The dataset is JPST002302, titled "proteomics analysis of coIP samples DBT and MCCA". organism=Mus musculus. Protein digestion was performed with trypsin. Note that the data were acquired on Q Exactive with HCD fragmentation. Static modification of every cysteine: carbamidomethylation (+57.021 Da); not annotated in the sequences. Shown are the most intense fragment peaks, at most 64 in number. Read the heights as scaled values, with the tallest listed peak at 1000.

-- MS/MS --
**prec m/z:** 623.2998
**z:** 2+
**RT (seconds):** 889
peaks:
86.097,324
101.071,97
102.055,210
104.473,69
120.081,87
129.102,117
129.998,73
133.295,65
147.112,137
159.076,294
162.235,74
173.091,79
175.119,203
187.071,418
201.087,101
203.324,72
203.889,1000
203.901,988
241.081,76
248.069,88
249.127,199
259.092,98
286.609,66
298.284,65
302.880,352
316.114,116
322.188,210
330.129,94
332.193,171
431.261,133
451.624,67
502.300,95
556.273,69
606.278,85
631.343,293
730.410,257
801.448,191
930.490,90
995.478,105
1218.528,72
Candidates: {"DAEEAVEAVNAK": "confident"}
Monoisotopic mass: 1244.5885 Da; Bonds covered: 9 of 11; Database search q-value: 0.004; Peptide ends: one end was not made by the enzyme; Residues whose order the peaks leave open: D1-A2, N10-A11
Fragment ions:
102.06	immonium E
129.10	y1-H2O
147.11	y1
159.08	a2
187.07	b2
316.11	b3
330.13	internal-AEE
332.19	y3
431.26	y4
502.30	y5
631.34	y6
730.41	y7
801.45	y8
930.49	y9